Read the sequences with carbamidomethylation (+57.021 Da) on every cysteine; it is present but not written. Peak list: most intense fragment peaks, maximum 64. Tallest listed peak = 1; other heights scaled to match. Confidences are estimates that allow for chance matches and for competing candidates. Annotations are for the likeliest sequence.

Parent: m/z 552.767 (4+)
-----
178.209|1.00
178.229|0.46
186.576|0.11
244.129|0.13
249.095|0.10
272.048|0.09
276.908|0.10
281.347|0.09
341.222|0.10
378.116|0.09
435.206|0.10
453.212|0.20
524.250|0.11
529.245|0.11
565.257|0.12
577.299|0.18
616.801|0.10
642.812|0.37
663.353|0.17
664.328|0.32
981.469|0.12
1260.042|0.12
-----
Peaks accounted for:
ion	m/z
b2-H2O	249.095
b4-H2O	435.206
b4	453.212
b9 2+	529.245
PCHAV internal	565.257
y3	577.299
b12 2+	642.812
b6	663.353
y4	664.328
y7	981.469
Leading candidate: HEVSPLPCHAVGPYSCK[+114.0429]R
Certainty: 90%
Mods: a diglycine remnant of ubiquitin on K17 | Matched intensity: 42% | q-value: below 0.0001 | Order not fixed by the main ion series: H1-S4, P5-L6, P7-H9, A10-V11, P13-Y14, C16-R18

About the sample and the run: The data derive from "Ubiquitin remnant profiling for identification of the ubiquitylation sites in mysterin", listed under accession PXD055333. Species sampled: Homo sapiens. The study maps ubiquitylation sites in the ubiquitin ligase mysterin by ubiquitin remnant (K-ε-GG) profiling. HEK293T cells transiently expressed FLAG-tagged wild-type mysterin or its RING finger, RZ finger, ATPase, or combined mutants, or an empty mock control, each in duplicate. Conditions of this sample: strain: HEK293T; material: cells; genotype: mysterin wild type overexpression; extract: K-ε-GG ubiquitin remnant peptide enrichment. Digested with trypsin. Fragmentation by HCD; spectra measured on Orbitrap Fusion Lumos.